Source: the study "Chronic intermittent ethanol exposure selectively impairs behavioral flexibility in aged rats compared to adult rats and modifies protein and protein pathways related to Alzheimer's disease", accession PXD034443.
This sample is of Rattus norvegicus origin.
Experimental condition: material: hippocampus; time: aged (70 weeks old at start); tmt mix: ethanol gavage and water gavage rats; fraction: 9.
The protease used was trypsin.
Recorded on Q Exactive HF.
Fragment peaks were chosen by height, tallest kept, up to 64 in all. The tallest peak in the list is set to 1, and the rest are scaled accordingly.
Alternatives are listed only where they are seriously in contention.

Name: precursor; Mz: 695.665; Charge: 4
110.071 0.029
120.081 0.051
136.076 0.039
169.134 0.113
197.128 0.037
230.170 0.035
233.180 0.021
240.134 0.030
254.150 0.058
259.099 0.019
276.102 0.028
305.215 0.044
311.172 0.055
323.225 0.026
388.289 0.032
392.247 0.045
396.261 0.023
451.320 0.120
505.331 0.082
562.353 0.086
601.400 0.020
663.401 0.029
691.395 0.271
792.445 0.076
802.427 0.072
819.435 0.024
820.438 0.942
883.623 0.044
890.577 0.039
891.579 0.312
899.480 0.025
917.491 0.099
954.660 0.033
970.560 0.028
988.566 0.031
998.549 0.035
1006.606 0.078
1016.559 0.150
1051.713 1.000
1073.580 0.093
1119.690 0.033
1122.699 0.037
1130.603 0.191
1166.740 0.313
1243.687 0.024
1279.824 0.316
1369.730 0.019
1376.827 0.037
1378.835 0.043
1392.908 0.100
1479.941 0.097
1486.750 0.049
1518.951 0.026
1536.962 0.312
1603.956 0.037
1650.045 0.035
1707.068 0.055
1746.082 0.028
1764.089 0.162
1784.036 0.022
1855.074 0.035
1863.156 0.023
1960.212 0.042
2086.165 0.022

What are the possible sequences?
(tmtpro)-SLGEEPVGGLGSLLDPAK(tmtpro)K(tmtpro), very strong, 99%

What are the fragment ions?
y4 1051.713, b5 820.438, y6 1279.824, y5 1166.740, y9 1536.962, b4 691.395, b9 1130.603, y12 1764.089, b7 1016.559, y1 451.320, int PV-CO 169.134, y7 1392.908, b6 917.491, y8 1479.941, b8 1073.580, b3 562.353, b2 505.331, a5 792.445, b5-H2O 802.427, int PVG 254.150, y11 1707.068, int PVGG 311.172, b1 392.247, tag ion 305.215, y2 883.623, y14 1960.212, int PV 197.128, b7-H2O 998.549, y10 1650.045, y3 954.660, a7 988.566, a4 663.401, y12-H2O 1746.082, y9-H2O 1518.951, b6-H2O 899.480, b10 1243.687, y13 1863.156, int PAK(tmtpro) 601.400, b12-H2O 1369.730

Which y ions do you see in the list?
y1, y2, y3, y4, y5, y6, y7, y8, y9, y10, y11, y12, y13 and y14.

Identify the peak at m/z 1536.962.
The peak at m/z 1536.962 is assigned to y9, which represents the last 9 residues (GSLLDPAKK), charge 1+.

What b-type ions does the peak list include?
b1, b2, b3, b4, b5, b6, b7, b8, b9 and b10.